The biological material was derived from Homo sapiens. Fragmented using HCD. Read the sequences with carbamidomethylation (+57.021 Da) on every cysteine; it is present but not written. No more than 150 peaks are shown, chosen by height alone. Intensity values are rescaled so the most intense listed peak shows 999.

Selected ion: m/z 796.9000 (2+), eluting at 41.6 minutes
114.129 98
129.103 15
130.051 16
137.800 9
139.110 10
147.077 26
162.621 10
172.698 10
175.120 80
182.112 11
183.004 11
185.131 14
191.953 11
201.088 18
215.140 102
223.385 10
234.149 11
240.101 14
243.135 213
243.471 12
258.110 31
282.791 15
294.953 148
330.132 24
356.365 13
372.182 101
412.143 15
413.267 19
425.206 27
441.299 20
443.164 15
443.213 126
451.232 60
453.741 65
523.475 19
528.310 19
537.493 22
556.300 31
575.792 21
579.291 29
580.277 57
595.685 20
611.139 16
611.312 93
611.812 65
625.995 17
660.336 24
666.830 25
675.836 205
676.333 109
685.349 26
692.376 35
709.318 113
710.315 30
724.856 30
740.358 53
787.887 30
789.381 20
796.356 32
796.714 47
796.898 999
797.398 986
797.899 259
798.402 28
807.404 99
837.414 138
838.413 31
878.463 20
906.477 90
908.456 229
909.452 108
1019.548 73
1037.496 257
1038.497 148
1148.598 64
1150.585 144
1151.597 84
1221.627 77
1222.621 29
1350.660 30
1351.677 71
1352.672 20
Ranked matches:
  LEEALEAKEEFER: 99%
Elemental formula: C69H109N17O26 | Intensity explained: 79% | Cleavages seen: 11 of 12 | Protein: Myosin-10 (MYH10, P35580) | Organism: Homo sapiens | Order taken from the database: F11-E12
What each peak is: 175.120: y1, 451.232: y3, 580.277: y4, 709.318: y5, 837.414: y6, 908.456: y7, 1037.496: y8, 1150.585: y9, 575.792: y9^2, 1221.627: y10, 611.312: y10^2, 1350.660: y11, 675.836: y11^2, 740.358: y12^2, 243.135: b2, 372.182: b3, 443.213: b4, 556.300: b5, 685.349: b6, 666.830: y11-H2O^2, 425.206: b4-H2O, 215.140: a2, 787.887: parent-H2O^2, 796.898: parent^2, 185.131: internal AL, 201.088: internal EA, 330.132: internal EEA, 611.812: y10^2 13C, 676.333: y11^2 13C, 710.315: y5 13C, 797.398: parent^2 13C, 797.899: parent^2 13C2, 798.402: parent^2 13C3, 838.413: y6 13C, 909.452: y7 13C, 1038.497: y8 13C, 1151.597: y9 13C, 1222.621: y10 13C